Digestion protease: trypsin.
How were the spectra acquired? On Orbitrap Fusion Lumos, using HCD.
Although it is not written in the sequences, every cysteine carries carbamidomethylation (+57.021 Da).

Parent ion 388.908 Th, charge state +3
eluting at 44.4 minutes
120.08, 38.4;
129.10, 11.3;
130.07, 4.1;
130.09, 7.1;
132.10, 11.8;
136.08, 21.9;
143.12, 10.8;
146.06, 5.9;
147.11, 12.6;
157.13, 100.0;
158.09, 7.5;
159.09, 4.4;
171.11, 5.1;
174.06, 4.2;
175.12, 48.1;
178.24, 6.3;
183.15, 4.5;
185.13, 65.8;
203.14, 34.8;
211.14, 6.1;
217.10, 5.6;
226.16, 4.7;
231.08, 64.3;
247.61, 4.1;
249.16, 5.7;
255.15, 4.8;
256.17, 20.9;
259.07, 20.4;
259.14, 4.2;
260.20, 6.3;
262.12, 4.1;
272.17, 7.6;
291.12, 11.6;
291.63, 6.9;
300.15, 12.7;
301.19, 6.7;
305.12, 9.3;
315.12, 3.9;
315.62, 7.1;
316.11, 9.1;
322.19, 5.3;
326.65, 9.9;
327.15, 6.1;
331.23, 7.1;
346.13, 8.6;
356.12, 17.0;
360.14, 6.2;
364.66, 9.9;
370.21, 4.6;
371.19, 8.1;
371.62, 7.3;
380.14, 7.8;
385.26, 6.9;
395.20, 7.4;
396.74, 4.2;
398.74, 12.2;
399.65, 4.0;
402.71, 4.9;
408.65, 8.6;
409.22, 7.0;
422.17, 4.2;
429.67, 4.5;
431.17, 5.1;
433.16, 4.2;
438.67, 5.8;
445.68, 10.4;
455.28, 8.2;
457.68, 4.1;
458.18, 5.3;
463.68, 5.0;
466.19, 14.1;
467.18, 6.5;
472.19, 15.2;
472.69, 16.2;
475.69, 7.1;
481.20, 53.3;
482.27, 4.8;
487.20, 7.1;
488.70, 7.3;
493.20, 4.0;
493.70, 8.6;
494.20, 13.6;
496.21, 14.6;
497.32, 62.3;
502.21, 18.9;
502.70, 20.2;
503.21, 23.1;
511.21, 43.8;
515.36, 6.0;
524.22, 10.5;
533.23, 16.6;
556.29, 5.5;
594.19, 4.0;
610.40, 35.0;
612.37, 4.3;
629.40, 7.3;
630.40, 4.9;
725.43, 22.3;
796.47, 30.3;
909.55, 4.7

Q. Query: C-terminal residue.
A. Arginine, written R.

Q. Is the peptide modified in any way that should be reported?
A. No.

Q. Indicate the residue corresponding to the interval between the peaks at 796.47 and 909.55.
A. Here the gap is 113.08, a match for leucine or isoleucine (L/I) with its residue mass of 113.08.

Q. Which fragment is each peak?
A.
* 157.13 = a2
* 185.13 = b2
* 497.32 = y4
* 175.12 = y1
* 610.40 = y5
* 796.47 = y7
* 725.43 = y6
* 256.17 = b3
* 300.15 = int. LAD
* 398.74 = y7^2+
* 455.28 = y8^2+
* 371.19 = int. ALAD
* 272.17 = y2
* 158.09 = y1-NH3
* 249.16 = y4^2+
* 255.15 = y2-NH3
* 909.55 = y8

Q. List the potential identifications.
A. LAALADLPKPR
Probability: 99%

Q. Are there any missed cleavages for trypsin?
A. Count: 0.

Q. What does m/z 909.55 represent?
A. m/z 909.55: y8, the last 8 residues (LADLPKPR), charge 1+.

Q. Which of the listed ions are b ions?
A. b2 and b3.